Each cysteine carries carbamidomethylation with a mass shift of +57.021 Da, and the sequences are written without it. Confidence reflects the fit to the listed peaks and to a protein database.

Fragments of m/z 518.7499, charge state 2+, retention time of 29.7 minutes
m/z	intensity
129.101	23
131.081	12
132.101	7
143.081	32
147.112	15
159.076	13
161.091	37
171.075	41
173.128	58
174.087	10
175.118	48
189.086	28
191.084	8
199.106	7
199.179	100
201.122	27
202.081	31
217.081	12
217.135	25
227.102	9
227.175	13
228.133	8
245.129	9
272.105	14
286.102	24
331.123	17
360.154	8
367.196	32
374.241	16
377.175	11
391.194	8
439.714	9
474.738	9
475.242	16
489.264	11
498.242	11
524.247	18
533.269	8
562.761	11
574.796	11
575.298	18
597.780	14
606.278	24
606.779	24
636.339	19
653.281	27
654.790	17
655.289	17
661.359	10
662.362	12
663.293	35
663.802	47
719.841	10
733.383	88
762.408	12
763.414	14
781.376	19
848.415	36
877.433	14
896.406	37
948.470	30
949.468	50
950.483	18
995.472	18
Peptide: STDPFDGGIK
Confidence in the match: 99%
PTMs: none
Intensity explained: 32%
Bond coverage: 7 of 9
Protein match: Chromosome condensation protein dpy-27 (dpy-27, P48996)
Organism: Caenorhabditis elegans
Neutral mass: 1035.485 Da
Ions assigned: 733.38 y7+ | 949.47 y9+ | 171.08 b2-H2O+ | 161.09 a2+ | 848.42 y8+ | 367.20 y7++ | 189.09 b2+ | 286.10 b3-H2O+ | 129.10 y1-H2O+ | 636.34 y6+ | 475.24 y9++ | 374.24 y4+ | 147.11 y1+ | 489.26 y5+ | 360.15 internal DPF | 228.13 internal GGI

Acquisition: The material is from Caenorhabditis elegans. Embryo extracts incubated with GFP-Trap beads, washed, boiled in SDS buffer, SDS-PAGE and in-gel digestion; nanoLC (C18, 73-min gradient) on Orbitrap Exploris 480 with FAIMS Pro (CV -45/-65), DDA, label-free quantification. Experimental condition: material: embryos; treatment: heat stress (26 °C); extract: GFP-Trap immunoprecipitation. The protein sample was treated with trypsin for digestion. Note that the data were acquired on Orbitrap Exploris 480 with HCD fragmentation.